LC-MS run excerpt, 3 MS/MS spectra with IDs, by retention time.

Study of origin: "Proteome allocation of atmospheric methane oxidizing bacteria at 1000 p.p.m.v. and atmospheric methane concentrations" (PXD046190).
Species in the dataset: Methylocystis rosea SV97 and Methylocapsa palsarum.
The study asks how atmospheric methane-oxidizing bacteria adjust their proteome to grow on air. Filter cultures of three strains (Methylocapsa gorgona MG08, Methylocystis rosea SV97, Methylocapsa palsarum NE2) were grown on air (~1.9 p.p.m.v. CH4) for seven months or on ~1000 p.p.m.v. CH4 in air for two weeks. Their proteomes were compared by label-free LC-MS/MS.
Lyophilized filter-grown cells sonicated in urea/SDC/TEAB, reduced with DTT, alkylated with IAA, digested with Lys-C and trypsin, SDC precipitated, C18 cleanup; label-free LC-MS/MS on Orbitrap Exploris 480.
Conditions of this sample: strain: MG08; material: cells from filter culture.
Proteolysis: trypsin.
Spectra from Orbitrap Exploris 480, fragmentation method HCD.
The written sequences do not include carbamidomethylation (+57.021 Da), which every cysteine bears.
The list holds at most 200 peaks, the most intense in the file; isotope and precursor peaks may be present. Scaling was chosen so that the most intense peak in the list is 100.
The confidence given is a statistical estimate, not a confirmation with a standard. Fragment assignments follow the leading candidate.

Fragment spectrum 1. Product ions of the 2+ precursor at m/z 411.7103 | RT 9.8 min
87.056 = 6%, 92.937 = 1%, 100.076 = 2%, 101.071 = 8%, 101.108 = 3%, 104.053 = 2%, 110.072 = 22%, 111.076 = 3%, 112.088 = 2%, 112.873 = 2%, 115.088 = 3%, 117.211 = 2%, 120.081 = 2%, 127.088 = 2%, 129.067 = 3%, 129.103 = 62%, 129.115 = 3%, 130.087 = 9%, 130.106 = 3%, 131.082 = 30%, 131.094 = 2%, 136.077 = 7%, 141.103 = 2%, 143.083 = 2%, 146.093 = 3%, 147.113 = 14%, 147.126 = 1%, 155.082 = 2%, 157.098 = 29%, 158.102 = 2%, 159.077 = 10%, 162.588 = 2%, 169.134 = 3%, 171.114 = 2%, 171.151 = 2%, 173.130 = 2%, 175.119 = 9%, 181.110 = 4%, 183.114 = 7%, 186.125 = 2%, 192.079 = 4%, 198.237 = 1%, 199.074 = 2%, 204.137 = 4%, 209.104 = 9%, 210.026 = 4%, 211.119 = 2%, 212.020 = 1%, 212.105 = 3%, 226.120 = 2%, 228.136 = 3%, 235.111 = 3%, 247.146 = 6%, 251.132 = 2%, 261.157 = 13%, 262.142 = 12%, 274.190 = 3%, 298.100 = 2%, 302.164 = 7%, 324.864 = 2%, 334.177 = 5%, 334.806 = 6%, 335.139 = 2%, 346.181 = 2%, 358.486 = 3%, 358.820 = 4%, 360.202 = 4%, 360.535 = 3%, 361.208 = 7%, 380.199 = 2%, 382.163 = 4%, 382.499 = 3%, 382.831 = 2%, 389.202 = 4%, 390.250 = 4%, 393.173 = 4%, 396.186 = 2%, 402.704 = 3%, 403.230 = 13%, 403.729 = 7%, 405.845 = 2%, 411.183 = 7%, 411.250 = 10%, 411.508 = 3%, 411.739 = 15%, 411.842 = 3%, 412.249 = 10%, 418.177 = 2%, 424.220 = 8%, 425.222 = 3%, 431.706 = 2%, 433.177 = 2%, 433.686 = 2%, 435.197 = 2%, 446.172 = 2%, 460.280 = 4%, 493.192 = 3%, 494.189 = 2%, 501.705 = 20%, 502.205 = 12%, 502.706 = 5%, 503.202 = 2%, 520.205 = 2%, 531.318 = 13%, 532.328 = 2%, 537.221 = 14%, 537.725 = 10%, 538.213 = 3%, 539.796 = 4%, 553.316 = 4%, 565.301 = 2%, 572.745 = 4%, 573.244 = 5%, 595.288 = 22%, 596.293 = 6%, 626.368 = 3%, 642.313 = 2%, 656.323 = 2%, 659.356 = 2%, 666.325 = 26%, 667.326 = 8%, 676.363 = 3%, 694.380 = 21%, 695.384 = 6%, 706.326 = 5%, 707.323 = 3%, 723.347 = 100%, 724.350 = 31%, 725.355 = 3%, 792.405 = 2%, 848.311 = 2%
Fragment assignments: 147.11 -> y1 +K, 204.14 -> y2 +G, 261.16 -> y3 +G, 424.22 -> y4 +Y, 595.29 -> y6 +GN, 666.33 -> y7 +A, 723.35 -> y8 +G, 157.10 -> b2 +VG, 228.14 -> b3 +A, 130.09 -> y1-17, 186.13 -> y2-18, 706.33 -> y8-17, 129.10 -> a2, 402.70 -> precursor-18(2+), 101.07 -> GA-28 internal, 129.07 -> GA internal, 335.14 -> GNY internal, 87.06 -> N immonium, 101.11 -> K immonium, 136.08 -> Y immonium, 130.11 -> a2 iso1, 158.10 -> b2 iso1, 425.22 -> y4 iso1, 596.29 -> y6 iso1, 667.33 -> y7 iso1, 724.35 -> y8 iso1, 725.36 -> y8 iso2
Best candidate: VGAGNYGGK
Chance of being right: 99%

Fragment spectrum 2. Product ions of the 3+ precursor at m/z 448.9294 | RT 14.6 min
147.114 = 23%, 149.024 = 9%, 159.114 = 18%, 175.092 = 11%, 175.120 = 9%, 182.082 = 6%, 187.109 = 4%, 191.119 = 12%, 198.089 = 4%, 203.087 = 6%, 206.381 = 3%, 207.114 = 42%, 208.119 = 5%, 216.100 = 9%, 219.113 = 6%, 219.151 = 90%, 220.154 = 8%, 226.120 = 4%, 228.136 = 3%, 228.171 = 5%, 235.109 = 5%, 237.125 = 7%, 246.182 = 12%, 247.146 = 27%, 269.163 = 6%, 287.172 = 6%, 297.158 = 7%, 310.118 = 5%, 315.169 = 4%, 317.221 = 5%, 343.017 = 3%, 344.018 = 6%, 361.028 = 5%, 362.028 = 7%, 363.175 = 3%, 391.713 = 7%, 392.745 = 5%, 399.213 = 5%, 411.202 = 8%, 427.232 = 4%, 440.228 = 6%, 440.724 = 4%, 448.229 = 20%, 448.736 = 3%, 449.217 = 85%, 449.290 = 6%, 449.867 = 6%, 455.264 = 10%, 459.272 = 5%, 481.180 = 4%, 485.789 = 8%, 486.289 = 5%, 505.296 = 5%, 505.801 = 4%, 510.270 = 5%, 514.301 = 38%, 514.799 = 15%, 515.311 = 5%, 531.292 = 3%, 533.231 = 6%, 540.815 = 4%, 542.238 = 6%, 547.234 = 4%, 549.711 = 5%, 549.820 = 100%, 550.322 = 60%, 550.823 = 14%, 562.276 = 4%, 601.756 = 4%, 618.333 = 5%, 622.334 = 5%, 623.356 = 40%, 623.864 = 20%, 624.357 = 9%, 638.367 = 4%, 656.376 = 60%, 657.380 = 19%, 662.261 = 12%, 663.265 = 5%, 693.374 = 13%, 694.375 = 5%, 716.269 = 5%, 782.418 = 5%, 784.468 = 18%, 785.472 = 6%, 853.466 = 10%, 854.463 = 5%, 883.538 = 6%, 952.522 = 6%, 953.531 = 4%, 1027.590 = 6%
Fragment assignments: 147.11 -> y1 +K, 246.18 -> y2 +V, 317.22 -> y3 +A, 159.11 -> y3(2+), 656.38 -> y6 +PNQ, 784.47 -> y7 +K, 392.75 -> y7(2+), 883.54 -> y8 +V, 485.79 -> y9(2+) +S, 1027.59 -> y10 +G, 514.30 -> y10(2+), 549.82 -> y11(2+) +A, 623.36 -> y12(2+) +F, 247.15 -> b2 +VF, 228.17 -> y2-18, 505.30 -> y10-18(2+), 540.82 -> y11-18(2+), 219.15 -> a2, 187.11 -> SV internal, 191.12 -> FA-28 internal, 198.09 -> AGS-18 internal, 216.10 -> AGS internal, 219.11 -> FA internal, 315.17 -> AGSV internal, 411.20 -> PNQA internal, 510.27 -> PNQAV internal, 220.15 -> a2 iso1, 486.29 -> y9(2+) iso1, 505.80 -> y10-18(2+) iso1, 514.80 -> y10(2+) iso1, 550.32 -> y11(2+) iso1, 550.82 -> y11(2+) iso2, 657.38 -> y6 iso1, 785.47 -> y7 iso1
Best candidate: VFAGSVKPNQAVK
Chance of being right: 99%

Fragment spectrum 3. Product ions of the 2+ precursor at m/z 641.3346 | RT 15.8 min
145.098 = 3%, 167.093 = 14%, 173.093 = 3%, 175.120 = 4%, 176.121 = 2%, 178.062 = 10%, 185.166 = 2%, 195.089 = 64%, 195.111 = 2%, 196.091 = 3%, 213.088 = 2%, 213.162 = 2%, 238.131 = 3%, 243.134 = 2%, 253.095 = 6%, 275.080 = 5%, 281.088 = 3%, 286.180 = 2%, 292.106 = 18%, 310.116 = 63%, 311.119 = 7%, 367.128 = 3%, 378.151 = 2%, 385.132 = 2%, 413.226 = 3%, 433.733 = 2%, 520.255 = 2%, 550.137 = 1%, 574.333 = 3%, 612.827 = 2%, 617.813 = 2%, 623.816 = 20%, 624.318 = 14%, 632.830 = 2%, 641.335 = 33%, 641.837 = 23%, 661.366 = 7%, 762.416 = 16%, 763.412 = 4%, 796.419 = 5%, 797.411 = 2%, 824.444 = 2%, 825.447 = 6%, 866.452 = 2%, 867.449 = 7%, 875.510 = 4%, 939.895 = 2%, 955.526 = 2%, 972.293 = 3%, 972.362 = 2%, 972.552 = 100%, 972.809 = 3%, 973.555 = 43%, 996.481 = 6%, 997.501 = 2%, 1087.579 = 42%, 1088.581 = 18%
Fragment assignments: 175.12 -> y1 +R, 574.33 -> y5, 661.37 -> y6 +S, 762.42 -> y7 +T, 972.55 -> y9 +PI, 1087.58 -> y10 +D, 612.83 -> y11(2+) +H, 195.09 -> b2 +GH, 310.12 -> b3 +D, 520.26 -> b5 +PI, 955.53 -> y9-17, 292.11 -> b3-18, 167.09 -> a2, 641.34 -> precursor(2+), 213.09 -> DP internal, 253.10 -> HD internal, 196.09 -> b2 iso1, 311.12 -> b3 iso1, 641.84 -> precursor(2+) iso1, 973.56 -> y9 iso1, 1088.58 -> y10 iso1
Best candidate: GHDPITSGQLTR
Chance of being right: 99%